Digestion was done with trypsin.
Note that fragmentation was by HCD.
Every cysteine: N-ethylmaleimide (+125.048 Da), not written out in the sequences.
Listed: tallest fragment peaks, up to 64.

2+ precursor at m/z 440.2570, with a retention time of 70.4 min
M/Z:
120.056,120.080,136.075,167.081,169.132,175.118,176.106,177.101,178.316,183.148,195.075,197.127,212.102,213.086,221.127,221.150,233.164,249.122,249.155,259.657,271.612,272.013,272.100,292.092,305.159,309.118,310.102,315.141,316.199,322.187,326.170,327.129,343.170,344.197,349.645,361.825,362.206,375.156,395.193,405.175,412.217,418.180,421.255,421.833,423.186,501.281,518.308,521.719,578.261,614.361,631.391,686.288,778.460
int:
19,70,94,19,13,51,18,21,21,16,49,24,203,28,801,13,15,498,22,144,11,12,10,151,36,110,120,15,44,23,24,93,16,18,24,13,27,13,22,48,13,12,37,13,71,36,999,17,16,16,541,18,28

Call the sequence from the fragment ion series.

The precursor at m/z 440.2570 with charge 2+ has a neutral mass of 878.499 Da.

y-ion series, C-terminus onward, starting at 19.018 (water plus a proton):
y1 175.118: +156.100 = R
y2 322.187: +147.069 = F
y3 421.255: +99.068 = V
y4 518.308: +97.053 = P
y5 631.391: +113.083 = L/I
y6 778.460: +147.069 = F
Last y ion to whole peptide (MH+): 101.05 = T

b series from the N-terminal end, starting value H+ (1.007):
b2 249.122: +248.115 = possibly F + T (order not shown)
b3 362.206: +113.084 = L/I

Calculated mass 878.501 Da; matched peptide TFLPVFR. These steps cannot tell L from I.

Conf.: high
Peak assignments: 120.080: imm(F) | 169.132: internal PV-CO | 175.118: y1+ | 197.127: internal PV | 221.127: a2+ | 249.122: b2+ | 259.657: y4++ | 305.159: y2-NH3+ | 316.199: y5++ | 322.187: y2+ | 344.197: b3-H2O+ | 362.206: b3+ | 421.255: y3+ | 501.281: y4-NH3+ | 518.308: y4+ | 614.361: y5-NH3+ | 631.391: y5+ | 778.460: y6+